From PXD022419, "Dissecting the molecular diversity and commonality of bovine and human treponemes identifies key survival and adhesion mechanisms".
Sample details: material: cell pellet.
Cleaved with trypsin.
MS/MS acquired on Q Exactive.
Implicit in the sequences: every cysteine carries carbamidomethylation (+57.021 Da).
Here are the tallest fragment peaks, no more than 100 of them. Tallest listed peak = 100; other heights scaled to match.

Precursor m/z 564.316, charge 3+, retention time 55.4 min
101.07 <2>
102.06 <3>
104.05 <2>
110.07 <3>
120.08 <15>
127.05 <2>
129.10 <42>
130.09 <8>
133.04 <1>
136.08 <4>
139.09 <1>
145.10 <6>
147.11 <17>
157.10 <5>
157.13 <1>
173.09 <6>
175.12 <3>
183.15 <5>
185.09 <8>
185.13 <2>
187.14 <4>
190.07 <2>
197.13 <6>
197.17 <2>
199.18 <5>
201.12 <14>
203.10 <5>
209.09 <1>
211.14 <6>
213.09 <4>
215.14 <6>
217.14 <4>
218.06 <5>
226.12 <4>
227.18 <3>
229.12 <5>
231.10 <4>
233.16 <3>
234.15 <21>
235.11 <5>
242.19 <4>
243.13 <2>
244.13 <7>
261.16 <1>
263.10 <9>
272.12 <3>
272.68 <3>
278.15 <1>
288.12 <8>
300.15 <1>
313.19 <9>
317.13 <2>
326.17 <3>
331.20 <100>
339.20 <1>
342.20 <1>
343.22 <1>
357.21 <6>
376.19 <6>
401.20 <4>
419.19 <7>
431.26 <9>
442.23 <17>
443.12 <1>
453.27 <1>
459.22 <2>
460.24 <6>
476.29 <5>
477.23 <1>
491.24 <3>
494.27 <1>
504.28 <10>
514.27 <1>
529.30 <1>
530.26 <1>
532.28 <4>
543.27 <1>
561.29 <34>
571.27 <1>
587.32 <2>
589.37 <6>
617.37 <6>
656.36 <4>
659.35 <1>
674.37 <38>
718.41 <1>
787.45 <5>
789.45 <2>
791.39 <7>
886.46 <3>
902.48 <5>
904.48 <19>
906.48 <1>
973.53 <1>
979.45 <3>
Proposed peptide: IKDFITADILTEPSK
Conf.: almost certain, 99%
Alternatives: none
Chemical formula: C77H127N17O25
Calculated mass: 1689.9189 Da
Intensity explained: 82%
Cleavages seen: 13 of 14
Protein match: Lipoprotein (FUT82_01820, A0AAF1DBI8)
Neutral mass: 1689.926 Da
Order taken from the database: I1-K2
Ions assigned: imm E = 102.06; imm F = 120.08; y1-18 = 129.10; y1-17 = 130.09; internal TA-28 = 145.10; y1 = 147.11; y3-18^2 = 157.10; internal TA = 173.09; internal PS = 185.09; internal IT-28 = 187.14; internal IT-18 = 197.13; internal IL-28 = 199.18; internal DI-28 = 201.12; internal TE-28 = 203.10; internal TE-18 = 213.09; internal IT = 215.14; internal IL = 227.18; internal DI = 229.12; internal TE = 231.10; internal FI-28 = 233.16; y2 = 234.15; internal DF-28 = 235.11; b2 = 242.19; b4-17^2 = 244.13; internal FI = 261.16; internal DF = 263.10; internal TAD = 288.12; internal ADI = 300.15; y3-18 = 313.19; y3 = 331.20; b3-18 = 339.20; internal DIL = 342.20; b3 = 357.21; internal DFI = 376.19; internal ITAD = 401.20; y4-18 = 442.23; y4 = 460.24; a4 = 476.29; internal DFIT = 477.23; b4 = 504.28; y5-18 = 543.27; y5 = 561.29; a5 = 589.37; b5 = 617.37; y6-18 = 656.36; y12-17^2 = 659.35; y6 = 674.37; b6 = 718.41; y7 = 787.45; b7 = 789.45; b8-18 = 886.46; y8 = 902.48; b8 = 904.48; y9 = 973.53